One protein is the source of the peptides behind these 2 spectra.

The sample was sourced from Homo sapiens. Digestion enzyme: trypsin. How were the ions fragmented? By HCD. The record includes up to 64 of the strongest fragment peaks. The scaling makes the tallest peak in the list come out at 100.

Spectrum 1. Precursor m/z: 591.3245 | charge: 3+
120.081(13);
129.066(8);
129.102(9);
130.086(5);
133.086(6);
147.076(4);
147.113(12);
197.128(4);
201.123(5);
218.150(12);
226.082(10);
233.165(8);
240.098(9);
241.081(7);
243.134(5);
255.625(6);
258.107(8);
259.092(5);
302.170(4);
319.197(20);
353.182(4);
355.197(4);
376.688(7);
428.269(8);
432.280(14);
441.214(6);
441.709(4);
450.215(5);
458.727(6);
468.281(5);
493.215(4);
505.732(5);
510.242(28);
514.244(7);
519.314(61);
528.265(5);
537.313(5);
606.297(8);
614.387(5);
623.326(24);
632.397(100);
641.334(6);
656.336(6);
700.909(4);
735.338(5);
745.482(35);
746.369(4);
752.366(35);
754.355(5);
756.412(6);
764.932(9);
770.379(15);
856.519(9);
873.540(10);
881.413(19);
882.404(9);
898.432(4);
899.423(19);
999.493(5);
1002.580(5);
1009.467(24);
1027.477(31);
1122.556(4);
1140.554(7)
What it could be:
1) ENQRLQ(+0.98)EQILSLTAK - confident, 99%
Ion assignments: y1-H2O at 129.102, y1-NH3 at 130.086, y1 at 147.113, y2-NH3 at 201.123, y2 at 218.150, b2-H2O at 226.082, internal-EQ-H2O at 240.098, internal-Q(+0.98)E-H2O at 241.081, internal-LQ(+0.98) at 243.134, b4-H2O 2+ at 255.625, internal-EQ at 258.107, internal-Q(+0.98)E at 259.092, y3-NH3 at 302.170, y3 at 319.197, b6-H2O 2+ at 376.688, y8-H2O 2+ at 428.269, y4 at 432.280, b7 2+ at 450.215, b8-NH3 2+ at 505.732, b4-H2O at 510.242, b8 2+ at 514.244, y5 at 519.314, y6-H2O at 614.387, b5-H2O at 623.326, y6 at 632.397, b5 at 641.334, y12 2+ at 700.909, y7 at 745.482, b6-H2O at 752.366, y13 2+ at 764.932, b6 at 770.379, y8-NH3 at 856.519, y8 at 873.540, b7-H2O at 881.413, b7 at 899.423, y9 at 1002.580, b8-H2O at 1009.467, b8 at 1027.477, b9-H2O at 1122.556, b9 at 1140.554

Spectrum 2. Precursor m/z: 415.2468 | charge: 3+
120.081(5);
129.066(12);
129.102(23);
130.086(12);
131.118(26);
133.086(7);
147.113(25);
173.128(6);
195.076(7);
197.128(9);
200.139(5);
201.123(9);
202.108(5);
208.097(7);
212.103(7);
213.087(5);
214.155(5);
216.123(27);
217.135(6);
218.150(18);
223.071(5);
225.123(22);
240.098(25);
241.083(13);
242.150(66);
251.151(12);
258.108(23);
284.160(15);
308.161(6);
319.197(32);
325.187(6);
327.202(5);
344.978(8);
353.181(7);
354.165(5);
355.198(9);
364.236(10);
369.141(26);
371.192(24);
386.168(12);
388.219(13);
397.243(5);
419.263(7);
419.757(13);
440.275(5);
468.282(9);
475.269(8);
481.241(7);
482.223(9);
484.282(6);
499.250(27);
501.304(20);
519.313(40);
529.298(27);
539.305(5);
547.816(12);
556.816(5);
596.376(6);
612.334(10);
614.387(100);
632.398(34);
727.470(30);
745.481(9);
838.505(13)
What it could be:
1) LQEQILSLTAK - confident, 99%
Ion assignments: y1-H2O at 129.102, y1-NH3 at 130.086, y1 at 147.113, y2-H2O at 200.139, y2-NH3 at 201.123, a2 at 214.155, y2 at 218.150, b2-NH3 at 225.123, internal-QE-H2O at 240.098, b2 at 242.150, internal-QE at 258.108, y3 at 319.197, b3-H2O at 353.181, b3-NH3 at 354.165, y7-H2O 2+ at 364.236, b3 at 371.192, internal-QEQ at 386.168, b4-H2O at 481.241, b4-NH3 at 482.223, b4 at 499.250, y5-H2O at 501.304, y5 at 519.313, y10-H2O 2+ at 556.816, b5 at 612.334, y6-H2O at 614.387, y6 at 632.398, y7-H2O at 727.470, y7 at 745.481

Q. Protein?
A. Protein AF-17 (MLLT6, P55198).

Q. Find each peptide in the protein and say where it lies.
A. ENQRLQEQILSLTAK (732-746), LQEQILSLTAK (736-746).

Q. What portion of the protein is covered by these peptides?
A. They cover 1% of the protein, 15 of its 1093 residues.